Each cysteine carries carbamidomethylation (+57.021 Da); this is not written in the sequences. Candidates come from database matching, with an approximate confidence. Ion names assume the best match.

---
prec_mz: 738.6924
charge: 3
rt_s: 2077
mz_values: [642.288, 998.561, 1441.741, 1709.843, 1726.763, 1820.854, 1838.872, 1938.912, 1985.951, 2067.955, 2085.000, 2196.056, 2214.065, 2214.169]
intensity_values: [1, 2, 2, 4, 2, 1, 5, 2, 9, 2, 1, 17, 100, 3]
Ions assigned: 998.561 y(9); 1441.741 y(13); 1709.843 y(15) +HM; 1838.872 y(16) +E; 1985.951 y(17) +F; 642.288 b(5); 1726.763 b(15); 1938.912 b(17) +IV; 2067.955 b(18) +E; 2214.065 parent
Possible identities:
#1 EVFEHMWAGEGRPAEIVEK - 99%
Theoretical neutral mass: 2213.0575 Da | Precursor error: -1.0 ppm | Explained intensity: 85% | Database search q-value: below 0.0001 | Taxon: Caulobacter vibrioides | Neutral mass: 2213.055 Da | Order taken from the database: E1-V2, W7-E10, G11-E15, I16-V17

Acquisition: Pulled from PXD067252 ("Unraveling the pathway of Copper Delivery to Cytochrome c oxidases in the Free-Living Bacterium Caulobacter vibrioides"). Organism(s): Caulobacter vibrioides NA1000. Conditions of this sample: strain: NA1000; material: whole cells. The enzyme used for digestion was trypsin. Note that the instrument was timsTOF Pro.